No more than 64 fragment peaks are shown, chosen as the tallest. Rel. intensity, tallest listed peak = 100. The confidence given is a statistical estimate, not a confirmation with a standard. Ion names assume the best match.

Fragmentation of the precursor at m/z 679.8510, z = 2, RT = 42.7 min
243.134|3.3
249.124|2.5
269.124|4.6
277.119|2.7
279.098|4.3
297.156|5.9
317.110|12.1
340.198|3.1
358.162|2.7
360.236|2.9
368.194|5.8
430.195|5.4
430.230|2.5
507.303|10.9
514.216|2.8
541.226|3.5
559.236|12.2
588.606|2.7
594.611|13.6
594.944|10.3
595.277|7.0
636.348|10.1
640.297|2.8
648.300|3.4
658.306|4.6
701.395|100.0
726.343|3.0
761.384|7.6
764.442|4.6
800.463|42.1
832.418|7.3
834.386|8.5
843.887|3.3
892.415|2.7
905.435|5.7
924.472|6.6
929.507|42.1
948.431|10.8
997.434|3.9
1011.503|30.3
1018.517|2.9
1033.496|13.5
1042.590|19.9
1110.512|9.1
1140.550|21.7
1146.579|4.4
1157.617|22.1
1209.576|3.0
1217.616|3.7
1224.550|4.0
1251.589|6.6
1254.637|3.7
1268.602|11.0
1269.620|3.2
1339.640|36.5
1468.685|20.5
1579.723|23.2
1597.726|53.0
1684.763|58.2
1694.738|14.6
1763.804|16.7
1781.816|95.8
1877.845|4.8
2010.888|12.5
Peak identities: 317.110 = b3, 358.162 = int(DLE), 430.195 = b4, 430.230 = int(QTLS), 541.226 = b5-H2O, 559.236 = b5, 640.297 = b6-H2O, 658.306 = b6, 701.395 = y6, 800.463 = y7, 929.507 = y8, 1042.590 = y9, 1157.617 = y10
Best candidate: NSDLEVPQTLSR
Estimated confidence: 0.90
Competing matches: -
Mods: none; Monoisotopic mass: 1357.6838 Da; Precursor error: +2.7 ppm; Backbone bonds with an ion: 5 of 11; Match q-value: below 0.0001; Source protein: Uncharacterized protein (FUT82_13280, A0A0B7GUG6); Location: 23-34; Residues whose order the peaks leave open: N1-S2, P7-R12

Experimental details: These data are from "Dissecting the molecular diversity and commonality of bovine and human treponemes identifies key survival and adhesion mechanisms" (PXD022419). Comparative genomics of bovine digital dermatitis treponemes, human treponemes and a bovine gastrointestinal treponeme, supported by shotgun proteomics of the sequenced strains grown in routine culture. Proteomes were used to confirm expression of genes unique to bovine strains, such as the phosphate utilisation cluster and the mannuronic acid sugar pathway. The sample: organism: Treponema phagedenis; material: cell pellet. Proteolysis: trypsin. The experiment used Q Exactive as its mass spectrometer.